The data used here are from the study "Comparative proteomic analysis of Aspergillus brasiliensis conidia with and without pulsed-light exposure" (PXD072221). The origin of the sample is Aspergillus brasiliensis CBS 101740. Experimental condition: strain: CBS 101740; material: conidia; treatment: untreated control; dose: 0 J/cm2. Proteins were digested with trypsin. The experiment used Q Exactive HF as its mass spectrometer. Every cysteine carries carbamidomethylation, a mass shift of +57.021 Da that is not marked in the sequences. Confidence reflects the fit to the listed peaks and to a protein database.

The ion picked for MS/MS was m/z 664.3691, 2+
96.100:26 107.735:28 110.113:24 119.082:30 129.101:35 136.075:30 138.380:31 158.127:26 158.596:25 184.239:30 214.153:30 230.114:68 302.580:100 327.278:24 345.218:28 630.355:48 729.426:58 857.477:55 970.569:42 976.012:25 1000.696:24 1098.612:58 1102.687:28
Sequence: TQQLQVAVDAVR (99%)
Theoretical neutral mass: 1326.7256 Da
Explained intensity: 41%
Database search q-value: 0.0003
Taxon: Aspergillus brasiliensis
Precursor neutral mass: 1326.724 Da
Fragment annotation:
b(2): 230.114
y(3): 345.218
y(6): 630.355
y(7): 729.426
y(8): 857.477
y(9): 970.569
y(10): 1098.612